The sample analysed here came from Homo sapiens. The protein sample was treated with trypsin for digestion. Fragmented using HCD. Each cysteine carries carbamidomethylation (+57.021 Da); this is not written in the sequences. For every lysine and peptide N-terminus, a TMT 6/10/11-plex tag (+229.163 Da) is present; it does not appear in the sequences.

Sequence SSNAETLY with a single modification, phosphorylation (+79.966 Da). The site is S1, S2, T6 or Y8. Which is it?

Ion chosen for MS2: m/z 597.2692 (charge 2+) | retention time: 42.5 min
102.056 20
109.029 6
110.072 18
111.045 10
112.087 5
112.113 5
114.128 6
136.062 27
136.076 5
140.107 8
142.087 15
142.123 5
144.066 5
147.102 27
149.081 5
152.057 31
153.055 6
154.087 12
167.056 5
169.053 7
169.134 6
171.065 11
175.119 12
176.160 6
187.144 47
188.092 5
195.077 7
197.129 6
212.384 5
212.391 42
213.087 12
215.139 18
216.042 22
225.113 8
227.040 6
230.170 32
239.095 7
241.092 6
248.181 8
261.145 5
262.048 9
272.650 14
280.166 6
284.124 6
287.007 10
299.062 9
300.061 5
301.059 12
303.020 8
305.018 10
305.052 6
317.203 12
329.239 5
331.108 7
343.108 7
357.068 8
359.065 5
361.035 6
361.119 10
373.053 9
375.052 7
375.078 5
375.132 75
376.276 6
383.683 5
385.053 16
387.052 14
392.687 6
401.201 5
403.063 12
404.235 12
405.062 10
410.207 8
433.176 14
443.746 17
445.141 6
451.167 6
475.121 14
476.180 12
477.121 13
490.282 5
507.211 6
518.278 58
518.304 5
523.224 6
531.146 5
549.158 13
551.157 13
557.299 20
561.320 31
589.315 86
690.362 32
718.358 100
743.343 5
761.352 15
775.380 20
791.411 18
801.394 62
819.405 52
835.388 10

Take y(1) at 262.048, y(2) at 375.132 and b(6) at 819.405: this evidence fits Y8 and not T6. With the modification on Y8 there is a fit to y(2) at 375.132, b(4) at 589.315 and b(5) at 718.358; with it on S2 there is not. y(2) at 375.132, b(4) at 589.315 and b(5) at 718.358 will fit Y8 but will not fit S1. It is on Y8, making the peptide SSNAETLY[+79.9663].

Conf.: 0.99
Marked peaks:
* 102.056 = immonium E
* 136.076 = immonium Y
* 216.042 = immonium Y(ph)
* 230.170 = tag ion
* 262.048 = y(1)
* 317.203 = b(1)
* 375.132 = y(2)
* 404.235 = b(2)
* 476.180 = y(3)
* 490.282 = a(3)
* 518.278 = b(3)
* 561.320 = a(4)
* 589.315 = b(4)
* 690.362 = a(5)
* 718.358 = b(5)
* 791.411 = a(6)
* 801.394 = b(6)-H2O
* 819.405 = b(6)